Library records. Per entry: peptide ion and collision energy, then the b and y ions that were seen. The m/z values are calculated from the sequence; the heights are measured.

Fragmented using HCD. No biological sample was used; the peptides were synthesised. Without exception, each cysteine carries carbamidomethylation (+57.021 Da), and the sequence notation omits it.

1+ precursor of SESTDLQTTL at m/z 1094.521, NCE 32
  217.082|679 (b2)
  233.150|170 (y2)
  304.114|989 (b3)
  462.256|160 (y4)
  520.189|999 (b5)
  633.273|559 (b6)
  761.331|200 (b7)
  862.379|160 (b8)

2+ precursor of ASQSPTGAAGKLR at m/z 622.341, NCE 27
  159.076|20 (b2)
  175.119|30 (y1)
  287.135|80 (b3)
  288.203|30 (y2)
  374.167|270 (b4)
  435.761|320 (y9^2)
  473.319|60 (y4)
  479.277|230 (y10^2)
  535.285|70 (b12^2)
  543.307|180 (y11^2)
  544.357|90 (y5)
  572.267|20 (b6)
  586.823|200 (y12^2)
  615.394|40 (y6)
  672.415|110 (y7)
  700.326|20 (b8)
  771.363|20 (b9)
  773.463|80 (y8)
  870.516|999 (y9)
  957.548|410 (y10)
  1069.564|20 (b12)
  1085.606|20 (y11)

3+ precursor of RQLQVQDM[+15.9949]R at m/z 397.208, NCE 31
  175.119|100 (y1)
  199.629|10 (b3^2)
  263.658|70 (b4^2)
  285.167|629 (b2)
  322.154|360 (y2)
  398.251|879 (b3)
  437.181|290 (y3)
  526.310|999 (b4)
  565.240|380 (y4)
  625.378|150 (b5)
  664.308|170 (y5)